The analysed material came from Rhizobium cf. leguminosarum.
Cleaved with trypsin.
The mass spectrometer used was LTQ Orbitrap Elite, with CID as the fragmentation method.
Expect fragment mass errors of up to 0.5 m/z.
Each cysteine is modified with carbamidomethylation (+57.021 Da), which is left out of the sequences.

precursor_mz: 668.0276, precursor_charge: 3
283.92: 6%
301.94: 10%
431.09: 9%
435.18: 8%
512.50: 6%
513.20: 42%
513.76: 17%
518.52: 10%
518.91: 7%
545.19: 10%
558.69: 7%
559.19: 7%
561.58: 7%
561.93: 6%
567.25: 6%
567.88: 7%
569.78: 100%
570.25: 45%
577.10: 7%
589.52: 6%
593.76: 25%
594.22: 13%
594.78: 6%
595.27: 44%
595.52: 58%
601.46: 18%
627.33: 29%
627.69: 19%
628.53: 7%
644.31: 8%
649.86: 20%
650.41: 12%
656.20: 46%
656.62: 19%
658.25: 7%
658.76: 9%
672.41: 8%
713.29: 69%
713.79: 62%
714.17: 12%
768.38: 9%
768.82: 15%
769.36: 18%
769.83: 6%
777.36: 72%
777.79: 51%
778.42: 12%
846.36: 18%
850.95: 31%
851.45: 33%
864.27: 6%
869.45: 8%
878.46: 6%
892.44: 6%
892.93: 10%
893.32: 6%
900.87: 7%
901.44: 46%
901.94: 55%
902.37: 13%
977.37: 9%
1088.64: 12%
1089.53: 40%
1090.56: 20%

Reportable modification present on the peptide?
Nope.

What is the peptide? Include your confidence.
AETFQTADIRPQVSGLIR, near certain, 99%

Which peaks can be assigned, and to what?
b3 at 301.94; b4-18 at 431.09; y9(2+) at 513.20; y5 at 545.19; b10(2+) at 567.25; y10(2+) at 569.78; b5 at 577.10; y16(3+) at 601.46; y11(2+) at 627.69; a6 at 650.41; y13(2+) at 713.29; y14(2+) at 777.36; b8-18 at 846.36; y15(2+) at 851.45; b8 at 864.27; y8 at 869.45; y16-18(2+) at 892.44; y16(2+) at 901.94; b9 at 977.37

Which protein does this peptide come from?
Efflux transporter periplasmic adaptor subunit (A4A59_23395, A0A154IH28, Rhizobium leguminosarum), residues 63 to 80; the same sequence is also encoded elsewhere (other genes: 21).

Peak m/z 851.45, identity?
The peak at m/z 851.45 comes from y15(2+), that is, the last 15 residues (FQTADIRPQVSGLIR), charge 2+.

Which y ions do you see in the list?
y5, y8, y9, y10, y11, y13, y14, y15 and y16.